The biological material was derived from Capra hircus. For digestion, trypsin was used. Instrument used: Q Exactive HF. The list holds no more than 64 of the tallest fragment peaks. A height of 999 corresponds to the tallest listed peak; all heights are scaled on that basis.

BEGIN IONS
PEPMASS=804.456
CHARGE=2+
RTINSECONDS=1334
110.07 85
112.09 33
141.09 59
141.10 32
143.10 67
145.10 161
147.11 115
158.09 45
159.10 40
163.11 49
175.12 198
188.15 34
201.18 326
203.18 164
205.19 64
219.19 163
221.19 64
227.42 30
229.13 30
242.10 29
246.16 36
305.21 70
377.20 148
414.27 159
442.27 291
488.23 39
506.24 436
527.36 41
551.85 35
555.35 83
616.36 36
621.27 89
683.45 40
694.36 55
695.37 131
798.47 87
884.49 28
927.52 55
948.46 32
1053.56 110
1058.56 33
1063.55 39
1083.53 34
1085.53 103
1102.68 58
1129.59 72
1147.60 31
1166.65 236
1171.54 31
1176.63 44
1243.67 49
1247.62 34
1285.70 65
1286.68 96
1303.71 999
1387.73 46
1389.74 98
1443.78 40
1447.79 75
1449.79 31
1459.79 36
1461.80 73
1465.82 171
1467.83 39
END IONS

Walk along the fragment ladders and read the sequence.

The precursor at m/z 804.456, charge 2+, has a neutral mass of 1606.897 Da.

y fragments, read from the C-terminus, starting with one water and one proton (19.018):
y1 175.12: +156.10 = R
y2 246.16: +71.04 = A
y3 377.20: +131.04 = M
y4 506.24: +129.04 = E
y5 621.27: +115.03 = D
y6 1053.56: +432.29 = K(+304.21)
y7 1166.65: +113.09 = L/I
Mass difference, last y ion to MH+: 441.25 = H with the terminal +304.21

b ladder as read from the N-terminus, with a proton (1.007) as the base:
b1 442.27: +441.26 = H with the terminal +304.21
b2 555.35: +113.08 = L/I
b4 1102.68: +547.33 = a gap consistent with D + K(+304.21)

The sequence assigned to this spectrum is [iTRAQ8plex]-HLK[iTRAQ8plex]DEMAR, and its computed mass is 1606.907 Da. The masses do not tell L from I, so that choice is not read from the ladders.

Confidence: confident
Fragment assignments:
y1 175.12
y2 246.16
y3 377.20
y4 506.24
y5 621.27
y6 1053.56
y7 1166.65
b1 442.27
b2 555.35
b4 1102.68
b4 2+ 551.85
b5 2+ 616.36
y1-NH3 158.09
y2-NH3 229.13
y4-H2O 488.23
a1 414.27
a2 527.36
immonium H 110.07
immonium R-NH3 112.09